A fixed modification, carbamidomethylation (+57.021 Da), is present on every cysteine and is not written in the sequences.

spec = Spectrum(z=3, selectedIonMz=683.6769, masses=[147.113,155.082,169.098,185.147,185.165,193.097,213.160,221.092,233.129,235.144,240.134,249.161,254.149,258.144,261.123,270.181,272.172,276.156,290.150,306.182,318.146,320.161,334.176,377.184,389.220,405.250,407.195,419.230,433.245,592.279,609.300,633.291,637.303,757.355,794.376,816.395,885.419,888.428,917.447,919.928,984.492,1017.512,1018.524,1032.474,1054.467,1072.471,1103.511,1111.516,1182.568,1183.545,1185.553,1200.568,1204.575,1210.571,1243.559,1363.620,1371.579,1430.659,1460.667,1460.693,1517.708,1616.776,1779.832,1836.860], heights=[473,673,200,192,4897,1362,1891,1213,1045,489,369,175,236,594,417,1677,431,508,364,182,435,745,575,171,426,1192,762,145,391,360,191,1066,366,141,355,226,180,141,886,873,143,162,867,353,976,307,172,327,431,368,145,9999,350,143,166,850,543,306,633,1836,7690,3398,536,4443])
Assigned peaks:
* 147.113 = y_1 +K
* 276.156 = y_2 +E
* 407.195 = y_3 +M
* 633.291 = y_5 +PE
* 917.447 = y_7 +RQ
* 1032.474 = y_8 +D
* 1103.511 = y_9 +A
* 1200.568 = y_10 +P
* 1363.620 = y_11 +Y
* 1460.693 = y_12 +P
* 1517.708 = y_13 +G
* 1616.776 = y_14 +V
* 1779.832 = y_15 +Y
* 1836.860 = y_16 +G
* 213.160 = b_2 +VI
* 270.181 = b_3 +G
* 433.245 = b_4 +Y
* 258.144 = y_2-H2O
* 1182.568 = y_10-H2O
* 1183.545 = y_10-NH3
* 592.279 = y_10-NH3^2+
* 185.165 = a_2
* 405.250 = a_4
* 155.082 = int GP
* 169.098 = int PA
* 193.097 = int GY-CO
* 221.092 = int GY
* 233.129 = int PY-CO
* 254.149 = int VGP
* 261.123 = int PY
* 318.146 = int GPY
* 320.161 = int GYV
* 334.176 = int IGY
* 377.184 = int GYVG
Sequence: VIGYVGPYPADRQPEMEK - high, 99%
Modifications: none
Elemental formula: C92H141N23O28S
Calculated monoisotopic mass: 2048.0037 Da
Precursor mass error: +2.5 ppm
Share of listed intensity explained: 83%
Organism: Verticillium dahliae
Precursor neutral mass: 2048.009 Da
Residues the ladder does not order: V1-I2, R12-Q13, P14-E15

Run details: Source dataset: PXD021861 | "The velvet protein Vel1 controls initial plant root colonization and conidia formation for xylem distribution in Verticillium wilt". Sample species: Verticillium dahliae JR2. Peptides were generated by digestion with trypsin. Measurements were performed with Q Exactive HF as the instrument. Fragment peaks have been charge-reduced to 1+ wherever their charge could be determined.